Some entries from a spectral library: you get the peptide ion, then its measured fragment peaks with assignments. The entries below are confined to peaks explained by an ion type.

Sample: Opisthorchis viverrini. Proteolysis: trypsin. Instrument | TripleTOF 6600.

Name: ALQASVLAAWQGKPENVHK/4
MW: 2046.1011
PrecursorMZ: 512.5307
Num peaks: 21
157.134 343 a2
159.090 252 imm. W
185.129 246 b2
258.124 79 internal AW
313.184 89 b3
315.142 89 internal WQ
471.252 112 b5
552.310 350 b6-H2O
570.316 117 b6
683.412 168 b7
723.367 323 y6
739.408 188 y13 2+
908.490 263 y8
1018.546 251 y9-H2O
1036.543 286 y9
1222.649 481 y10
1275.630 500 y11-H2O
1293.660 353 y11
1364.695 999 y12
1663.901 146 y15
1844.965 323 y17-H2O
Conf.: very high, 99%

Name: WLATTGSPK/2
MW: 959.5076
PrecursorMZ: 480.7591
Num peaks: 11
159.091 317 imm. W
244.168 110 y2
272.171 506 a2
300.173 317 b2
331.200 110 y3
371.207 268 b3
471.755 104 precursor-H2O 2+
590.309 323 y6
643.337 177 y7-H2O
661.344 999 y7
774.431 512 y8
Conf.: very high, 99%

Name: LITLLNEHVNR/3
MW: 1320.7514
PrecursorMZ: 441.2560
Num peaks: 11
175.115 94 y1
199.177 231 a2
227.174 234 b2
388.238 87 y3
435.254 87 precursor-H2O 3+
525.282 82 y4
539.297 168 y9-H2O 2+
604.841 173 y10 2+
768.389 173 y6
881.453 48 y7
1095.580 999 y9
Conf.: very high, 98%